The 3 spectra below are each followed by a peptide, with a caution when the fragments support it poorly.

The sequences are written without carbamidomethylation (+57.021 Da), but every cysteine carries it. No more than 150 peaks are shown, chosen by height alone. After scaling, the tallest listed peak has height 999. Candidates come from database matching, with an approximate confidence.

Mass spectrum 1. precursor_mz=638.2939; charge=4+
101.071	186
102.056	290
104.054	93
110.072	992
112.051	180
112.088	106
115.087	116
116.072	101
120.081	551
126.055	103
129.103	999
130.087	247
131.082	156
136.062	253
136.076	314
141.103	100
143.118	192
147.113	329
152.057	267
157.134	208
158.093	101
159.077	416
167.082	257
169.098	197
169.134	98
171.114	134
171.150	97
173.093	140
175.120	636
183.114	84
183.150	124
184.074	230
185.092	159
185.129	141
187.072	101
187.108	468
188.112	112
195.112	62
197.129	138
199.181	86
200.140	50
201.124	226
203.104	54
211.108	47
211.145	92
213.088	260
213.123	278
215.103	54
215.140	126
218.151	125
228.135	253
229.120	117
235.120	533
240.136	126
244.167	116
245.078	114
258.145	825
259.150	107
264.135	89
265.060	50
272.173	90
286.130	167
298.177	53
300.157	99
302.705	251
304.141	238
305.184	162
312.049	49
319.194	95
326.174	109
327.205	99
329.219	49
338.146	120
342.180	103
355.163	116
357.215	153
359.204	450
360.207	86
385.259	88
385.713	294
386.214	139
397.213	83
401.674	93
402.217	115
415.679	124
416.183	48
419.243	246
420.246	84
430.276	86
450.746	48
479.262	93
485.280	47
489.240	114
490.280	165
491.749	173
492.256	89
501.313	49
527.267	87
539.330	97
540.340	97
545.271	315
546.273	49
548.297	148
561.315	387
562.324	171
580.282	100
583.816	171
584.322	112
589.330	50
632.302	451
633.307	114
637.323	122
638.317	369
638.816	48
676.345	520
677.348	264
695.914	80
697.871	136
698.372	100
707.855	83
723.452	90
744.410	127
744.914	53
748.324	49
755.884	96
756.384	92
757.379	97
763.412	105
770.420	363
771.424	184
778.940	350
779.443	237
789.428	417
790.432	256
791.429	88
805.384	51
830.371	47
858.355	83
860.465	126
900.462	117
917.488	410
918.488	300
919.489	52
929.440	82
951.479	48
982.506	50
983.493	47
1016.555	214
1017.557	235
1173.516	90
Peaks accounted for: 175.12: y1, 359.20: y3, 545.27: y5, 632.30: y6, 770.42: b7, 385.71: b7(2+), 982.51: b9, 491.75: b9(2+), 548.30: b10(2+), 583.82: b11(2+), 697.87: b13(2+), 158.09: y1-17, 342.18: y3-17, 264.14: y5-18(2+), 830.37: y8-98, 929.44: y9-98, 1173.52: y11-98, 319.19: b6-18(2+), 102.06: immonium E, 112.09: immonium R-17, 360.21: y3 isotope, 386.21: b7(2+) isotope, 546.27: y5 isotope, 584.32: b11(2+) isotope, 633.31: y6 isotope, 698.37: b13(2+) isotope, 771.42: b7 isotope
Best candidate: LRGEKADPDIAIDEVS(+79.97)ESGEPSR - probable, 90%
PTMs: phosphorylation on S16
Chemical formula: C102H169N30O44P
Mass error: -7.1 ppm

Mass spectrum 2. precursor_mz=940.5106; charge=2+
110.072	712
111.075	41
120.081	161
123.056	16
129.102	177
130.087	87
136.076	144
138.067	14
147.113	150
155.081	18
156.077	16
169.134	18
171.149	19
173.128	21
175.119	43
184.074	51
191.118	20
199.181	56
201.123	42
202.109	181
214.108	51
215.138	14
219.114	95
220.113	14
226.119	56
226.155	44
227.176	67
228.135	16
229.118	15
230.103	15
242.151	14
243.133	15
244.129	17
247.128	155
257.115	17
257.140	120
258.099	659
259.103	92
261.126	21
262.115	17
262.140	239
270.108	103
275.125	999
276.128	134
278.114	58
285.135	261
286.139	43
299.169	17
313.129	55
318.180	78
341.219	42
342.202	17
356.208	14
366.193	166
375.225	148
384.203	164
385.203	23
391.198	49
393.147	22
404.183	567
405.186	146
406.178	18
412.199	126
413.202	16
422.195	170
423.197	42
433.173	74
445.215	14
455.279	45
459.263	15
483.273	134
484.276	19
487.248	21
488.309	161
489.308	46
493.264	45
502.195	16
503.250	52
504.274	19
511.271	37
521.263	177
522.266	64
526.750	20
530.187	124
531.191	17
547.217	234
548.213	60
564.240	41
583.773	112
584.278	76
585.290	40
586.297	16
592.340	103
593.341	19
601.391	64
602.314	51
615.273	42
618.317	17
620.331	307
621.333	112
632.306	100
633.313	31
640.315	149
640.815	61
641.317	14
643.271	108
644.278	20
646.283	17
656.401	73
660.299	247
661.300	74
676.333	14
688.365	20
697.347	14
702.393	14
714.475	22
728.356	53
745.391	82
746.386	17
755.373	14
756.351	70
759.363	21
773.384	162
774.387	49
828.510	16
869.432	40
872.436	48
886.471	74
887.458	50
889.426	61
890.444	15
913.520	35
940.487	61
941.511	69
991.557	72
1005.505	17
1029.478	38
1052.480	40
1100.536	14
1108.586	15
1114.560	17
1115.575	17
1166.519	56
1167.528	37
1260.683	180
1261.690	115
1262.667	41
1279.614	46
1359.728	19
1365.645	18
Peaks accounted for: 147.11: y1, 262.14: y2, 375.23: y3, 488.31: y4, 601.39: y5, 714.48: y6, 828.51: y7, 1260.68: y11, 275.13: b2, 422.20: b3, 521.26: b4, 620.33: b5, 889.43: b8, 445.22: b8(2+), 526.75: b9(2+), 583.77: b10(2+), 1279.61: b11, 640.32: b11(2+), 129.10: y1-18, 130.09: y1-17, 244.13: y2-18, 257.12: b2-18, 404.18: b3-18, 503.25: b4-18, 602.31: b5-18, 247.13: a2, 493.26: a4, 155.08: PG internal, 199.18: LI-28 internal, 201.12: LD-28 internal, 227.18: LI internal, 228.14: NL internal, 229.12: LD internal, 257.14: HF-28 internal, 270.11: PGD internal, 278.11: YN internal, 285.14: HF internal, 341.22: NLI internal, 342.20: LLD internal, 384.20: HFV internal, 391.20: YNL internal, 433.17: PGDY internal, 483.27: HFVV internal, 547.22: PGDYN internal, 660.30: PGDYNL internal, 110.07: immonium H, 120.08: immonium F, 136.08: immonium Y, 111.08: immonium H isotope, 276.13: b2 isotope, 286.14: HF internal isotope, 385.20: HFV internal isotope, 405.19: b3-18 isotope, 423.20: b3 isotope, 484.28: HFVV internal isotope, 489.31: y4 isotope, 522.27: b4 isotope, 584.28: b10(2+) isotope, 621.33: b5 isotope, 640.82: b11(2+) isotope, 641.32: b11(2+) 2nd isotope, 661.30: PGDYNL internal isotope, 1261.69: y11 isotope
Best candidate: HHFVVPGDYNLILLDK - confident, 99%
PTMs: none
Chemical formula: C89H134N22O23
Mass error: +3.9 ppm

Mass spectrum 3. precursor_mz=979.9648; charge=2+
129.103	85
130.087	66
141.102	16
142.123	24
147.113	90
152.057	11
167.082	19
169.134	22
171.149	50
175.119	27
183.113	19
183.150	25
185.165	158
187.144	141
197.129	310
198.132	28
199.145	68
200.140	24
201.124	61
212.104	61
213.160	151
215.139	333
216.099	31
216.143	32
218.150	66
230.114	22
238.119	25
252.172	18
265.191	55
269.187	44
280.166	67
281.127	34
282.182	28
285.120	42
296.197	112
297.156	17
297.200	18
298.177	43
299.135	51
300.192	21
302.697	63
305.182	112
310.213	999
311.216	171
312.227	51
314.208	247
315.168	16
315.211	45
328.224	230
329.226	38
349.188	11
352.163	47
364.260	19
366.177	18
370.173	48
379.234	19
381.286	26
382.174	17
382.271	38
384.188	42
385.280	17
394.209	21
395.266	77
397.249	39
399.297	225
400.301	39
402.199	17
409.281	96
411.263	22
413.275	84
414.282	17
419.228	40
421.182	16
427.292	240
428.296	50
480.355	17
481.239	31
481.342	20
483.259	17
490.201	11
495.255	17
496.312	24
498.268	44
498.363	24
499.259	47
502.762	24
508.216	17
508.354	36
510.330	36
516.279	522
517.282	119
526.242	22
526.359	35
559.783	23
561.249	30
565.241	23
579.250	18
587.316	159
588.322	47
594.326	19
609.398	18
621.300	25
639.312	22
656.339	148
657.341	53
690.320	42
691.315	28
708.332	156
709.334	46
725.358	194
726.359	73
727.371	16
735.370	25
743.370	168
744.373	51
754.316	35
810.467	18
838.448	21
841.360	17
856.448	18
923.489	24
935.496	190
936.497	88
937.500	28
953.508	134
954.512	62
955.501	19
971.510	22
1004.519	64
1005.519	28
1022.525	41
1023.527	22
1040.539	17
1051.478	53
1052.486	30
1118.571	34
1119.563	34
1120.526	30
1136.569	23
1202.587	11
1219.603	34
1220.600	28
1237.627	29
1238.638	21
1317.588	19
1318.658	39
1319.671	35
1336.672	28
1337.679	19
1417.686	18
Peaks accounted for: 147.11: y1, 218.15: y2, 305.18: y3, 419.23: y4, 516.28: y5, 587.32: y6, 754.32: y7, 1051.48: y10, 526.24: y10(2+), 215.14: b2, 328.22: b3, 427.29: b4, 526.36: b5, 129.10: y1-18, 130.09: y1-17, 200.14: y2-18, 201.12: y2-17, 402.20: y4-17, 498.27: y5-18, 656.34: y7-98, 743.37: y8-98, 856.45: y9-98, 953.51: y10-98, 1040.54: y11-98, 561.25: y11-17(2+), 197.13: b2-18, 310.21: b3-18, 409.28: b4-18, 508.35: b5-18, 609.40: b6-98, 810.47: b8-98, 187.14: a2, 399.30: a4, 498.36: a5, 171.15: VV-28 internal, 185.17: LV-28 internal, 199.15: VV internal, 212.10: PN internal, 213.16: LV internal, 280.17: SPL-18 internal, 281.13: NSP-18 internal, 296.20: TLV-18 internal, 298.18: SPL internal, 299.14: NSP internal, 312.23: LVV internal, 314.21: TLV internal, 370.17: APNS internal, 413.28: TLVV internal, 198.13: b2-18 isotope, 216.14: b2 isotope, 297.20: TLV-18 internal isotope, 311.22: b3-18 isotope, 315.21: TLV internal isotope, 329.23: b3 isotope, 400.30: a4 isotope, 414.28: TLVV internal isotope, 428.30: b4 isotope, 517.28: y5 isotope, 588.32: y6 isotope, 657.34: y7-98 isotope, 744.37: y8-98 isotope, 954.51: y10-98 isotope, 1052.49: y10 isotope
Best candidate: LTLVVT(+79.97)NSPLSS(+79.97)APNSAK - possible, 50%; else LTLVVTNS(+79.97)PLSS(+79.97)APNSAK - possible, 45%
These differ only in where the modification sits.

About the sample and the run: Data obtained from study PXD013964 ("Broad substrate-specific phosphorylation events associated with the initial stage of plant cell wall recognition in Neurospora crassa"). Origin (species): Neurospora crassa. Digested with trypsin. The data come from Q Exactive.